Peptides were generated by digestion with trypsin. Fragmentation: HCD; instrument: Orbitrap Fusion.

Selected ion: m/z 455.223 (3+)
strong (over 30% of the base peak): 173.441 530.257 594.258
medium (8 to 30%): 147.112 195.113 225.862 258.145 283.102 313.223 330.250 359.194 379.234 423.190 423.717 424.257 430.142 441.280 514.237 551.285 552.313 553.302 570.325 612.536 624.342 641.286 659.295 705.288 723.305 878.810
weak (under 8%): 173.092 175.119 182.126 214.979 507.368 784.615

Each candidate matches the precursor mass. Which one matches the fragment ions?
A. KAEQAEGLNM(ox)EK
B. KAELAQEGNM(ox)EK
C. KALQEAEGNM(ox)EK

C
b and y ions with a match: 2 for A, 4 for B and 7 for C.

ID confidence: almost certain
Peak assignments: [(147.112, "y1"), (423.190, "y3"), (594.258, "y5"), (723.305, "y6"), (313.223, "b3"), (441.280, "b4"), (570.325, "b5"), (258.145, "y2-H2O"), (359.194, "y3-CH4SO"), (530.257, "y5-CH4SO"), (659.295, "y6-CH4SO"), (705.288, "y6-H2O"), (182.126, "b2-H2O"), (424.257, "b4-NH3"), (552.313, "b5-H2O"), (553.302, "b5-NH3")]